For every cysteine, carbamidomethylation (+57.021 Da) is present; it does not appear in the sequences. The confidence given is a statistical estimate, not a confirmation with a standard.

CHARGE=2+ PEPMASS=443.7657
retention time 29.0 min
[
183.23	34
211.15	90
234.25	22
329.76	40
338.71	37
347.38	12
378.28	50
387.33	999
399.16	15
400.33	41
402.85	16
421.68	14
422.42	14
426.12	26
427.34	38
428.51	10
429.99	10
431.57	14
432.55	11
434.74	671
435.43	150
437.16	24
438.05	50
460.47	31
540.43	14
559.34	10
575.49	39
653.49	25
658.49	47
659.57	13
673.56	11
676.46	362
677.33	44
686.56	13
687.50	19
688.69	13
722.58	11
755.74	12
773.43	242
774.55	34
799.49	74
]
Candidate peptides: {"LPTDIISK": 0.50, "LPTDILSK": 0.50}
The I/L forms fit the peaks equally well.
Peak annotations (best match): [(387.33, "y7²⁺"), (434.74, "prec-H2O²⁺"), (676.46, "y6"), (773.43, "y7"), (211.15, "b2"), (378.28, "y7-H2O²⁺"), (658.49, "y6-H2O"), (677.33, "y6 M+1"), (329.76, "y6-H2O²⁺"), (575.49, "y5"), (427.34, "b4"), (338.71, "y6²⁺"), (774.55, "y7 M+1"), (183.23, "a2"), (460.47, "y4"), (653.49, "b6"), (234.25, "y2"), (540.43, "b5"), (659.57, "y6-H2O M+1"), (428.51, "b4 M+1")]

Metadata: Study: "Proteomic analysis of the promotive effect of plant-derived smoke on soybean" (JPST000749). Sample conditions: organism: Glycine max (soybean). Digestion protease: trypsin. These spectra were measured on LTQ Orbitrap. Fragment tolerance: 0.5 m/z.